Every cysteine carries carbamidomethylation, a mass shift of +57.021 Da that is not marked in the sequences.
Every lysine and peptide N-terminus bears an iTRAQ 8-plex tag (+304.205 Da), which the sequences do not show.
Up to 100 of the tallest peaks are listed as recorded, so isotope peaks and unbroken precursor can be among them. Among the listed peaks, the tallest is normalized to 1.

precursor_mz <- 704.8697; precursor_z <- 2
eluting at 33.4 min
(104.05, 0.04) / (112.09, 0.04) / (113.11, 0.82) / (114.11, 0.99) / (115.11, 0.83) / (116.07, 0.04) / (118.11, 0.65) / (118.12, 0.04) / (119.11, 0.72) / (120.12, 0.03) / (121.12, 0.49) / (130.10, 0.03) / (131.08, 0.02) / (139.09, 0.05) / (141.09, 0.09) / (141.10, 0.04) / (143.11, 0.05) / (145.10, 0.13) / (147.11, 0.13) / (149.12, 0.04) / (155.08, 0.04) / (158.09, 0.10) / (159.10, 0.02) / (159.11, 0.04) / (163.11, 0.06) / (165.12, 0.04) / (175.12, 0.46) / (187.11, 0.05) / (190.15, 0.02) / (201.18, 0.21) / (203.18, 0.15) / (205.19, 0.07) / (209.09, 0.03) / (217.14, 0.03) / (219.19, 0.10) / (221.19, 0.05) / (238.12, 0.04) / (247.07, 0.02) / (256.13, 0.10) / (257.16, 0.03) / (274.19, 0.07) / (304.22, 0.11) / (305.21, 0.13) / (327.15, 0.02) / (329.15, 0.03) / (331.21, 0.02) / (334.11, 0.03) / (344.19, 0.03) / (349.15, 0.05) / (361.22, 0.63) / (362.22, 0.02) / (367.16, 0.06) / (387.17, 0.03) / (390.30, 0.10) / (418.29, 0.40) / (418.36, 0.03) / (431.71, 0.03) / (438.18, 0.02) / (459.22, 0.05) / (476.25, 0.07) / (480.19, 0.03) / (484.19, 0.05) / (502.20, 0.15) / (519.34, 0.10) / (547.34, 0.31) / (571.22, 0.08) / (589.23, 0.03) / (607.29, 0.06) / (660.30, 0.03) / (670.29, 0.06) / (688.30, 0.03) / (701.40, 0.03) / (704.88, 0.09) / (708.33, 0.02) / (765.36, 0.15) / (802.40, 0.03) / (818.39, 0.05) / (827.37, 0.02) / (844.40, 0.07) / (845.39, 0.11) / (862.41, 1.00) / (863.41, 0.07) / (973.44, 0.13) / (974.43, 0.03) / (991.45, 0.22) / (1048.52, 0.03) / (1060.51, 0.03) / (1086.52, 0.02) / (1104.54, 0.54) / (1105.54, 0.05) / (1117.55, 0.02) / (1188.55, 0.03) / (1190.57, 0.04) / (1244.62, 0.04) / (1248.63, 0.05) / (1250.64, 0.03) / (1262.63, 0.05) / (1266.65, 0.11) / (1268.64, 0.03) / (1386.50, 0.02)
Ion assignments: 175.12 -> y1; 274.19 -> y2; 361.22 -> y3; 476.25 -> y4; 607.29 -> y5; 708.33 -> y6; 765.36 -> y7; 862.41 -> y8; 431.71 -> y8++; 991.45 -> y9; 418.29 -> b1; 547.34 -> b2; 158.09 -> y1-NH3; 257.16 -> y2-NH3; 344.19 -> y3-NH3; 459.22 -> y4-NH3; 844.40 -> y8-H2O; 845.39 -> y8-NH3; 973.44 -> y9-H2O; 974.43 -> y9-NH3; 1117.55 -> b8-H2O; 390.30 -> a1; 519.34 -> a2; 704.88 -> p++; 155.08 -> internal PG; 159.11 -> internal SV-CO; 187.11 -> internal SV; 238.12 -> internal PGT-H2O; 247.07 -> internal MD; 256.13 -> internal PGT; 334.11 -> internal MDS; 387.17 -> internal PGTM; 502.20 -> internal PGTMD; 589.23 -> internal PGTMDS; 104.05 -> M immonium; 112.09 -> R-NH3 immonium; 113.11 -> tag reporter; 114.11 -> tag reporter; 115.11 -> tag reporter; 118.11 -> tag reporter; 118.12 -> tag reporter; 119.11 -> tag reporter; 120.12 -> tag reporter; 121.12 -> tag reporter; 362.22 -> y3 isotope; 863.41 -> y8 isotope
Likeliest peptide: LEPGTMDSVR
Estimated probability: 0.99
Mods: only the fixed ones
Elemental formula: C52[13C]7H101N16[15N]O20S
Error: -6.1 ppm
Observed mass: 1407.725 Da

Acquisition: The sample material stems from Capra hircus. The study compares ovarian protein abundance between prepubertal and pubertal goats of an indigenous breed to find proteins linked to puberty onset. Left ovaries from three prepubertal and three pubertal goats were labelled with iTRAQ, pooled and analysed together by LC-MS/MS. Sample details: strain: Anhui white goat; material: ovary; itraq mix: prepubertal and pubertal ovaries. The digesting enzyme was trypsin. Spectrometer: Q Exactive HF.